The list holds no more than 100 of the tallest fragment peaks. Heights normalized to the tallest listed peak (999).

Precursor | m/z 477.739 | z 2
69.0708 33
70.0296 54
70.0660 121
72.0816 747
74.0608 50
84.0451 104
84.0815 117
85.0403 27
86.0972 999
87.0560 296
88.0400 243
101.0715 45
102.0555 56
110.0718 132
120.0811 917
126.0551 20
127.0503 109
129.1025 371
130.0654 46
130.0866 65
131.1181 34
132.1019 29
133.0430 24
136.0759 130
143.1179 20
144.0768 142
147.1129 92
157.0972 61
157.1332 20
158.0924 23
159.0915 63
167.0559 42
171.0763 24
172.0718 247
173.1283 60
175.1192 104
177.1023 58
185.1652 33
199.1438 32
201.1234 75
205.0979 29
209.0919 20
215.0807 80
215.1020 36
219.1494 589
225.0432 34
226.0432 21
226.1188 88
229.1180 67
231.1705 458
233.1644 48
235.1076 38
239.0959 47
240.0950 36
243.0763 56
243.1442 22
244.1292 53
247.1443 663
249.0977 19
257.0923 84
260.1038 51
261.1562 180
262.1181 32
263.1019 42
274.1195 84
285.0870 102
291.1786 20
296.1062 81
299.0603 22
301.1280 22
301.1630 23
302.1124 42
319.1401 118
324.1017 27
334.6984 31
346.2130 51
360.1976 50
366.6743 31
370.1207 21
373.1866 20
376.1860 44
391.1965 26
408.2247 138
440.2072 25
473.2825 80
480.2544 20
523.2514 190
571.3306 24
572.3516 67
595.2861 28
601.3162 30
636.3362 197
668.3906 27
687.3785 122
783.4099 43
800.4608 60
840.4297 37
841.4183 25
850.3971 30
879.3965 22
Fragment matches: 84.0815 immonium K-NH3 | 86.0972 immonium L/I | 87.0560 a1 | 88.0400 immonium D | 120.0811 immonium F | 129.1025 y1-H2O | 130.0866 y1-NH3 | 144.0768 a2 | 147.1129 y1 | 172.0718 b2 | 243.1442 y2-H2O | 244.1292 y2-NH3 | 261.1562 y2 | 301.1280 b3-H2O | 302.1124 b3-NH3 | 319.1401 b3 | 376.1860 internal-FLD | 391.1965 y3-NH3 | 408.2247 y3 | 523.2514 y4 | 636.3362 y5 | 783.4099 y6 | 840.4297 y7
Top hit: NGFLDFNK (firm, 99%)
Modifications: none
Chemical formula: C44H63N11O13
Share of listed intensity explained: 43%
Bond coverage: 7 of 7
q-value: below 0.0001
Measured neutral mass: 953.463 Da
Order not fixed by the main ion series: none

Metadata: Digestion was done with trypsin. Fragmentation = HCD.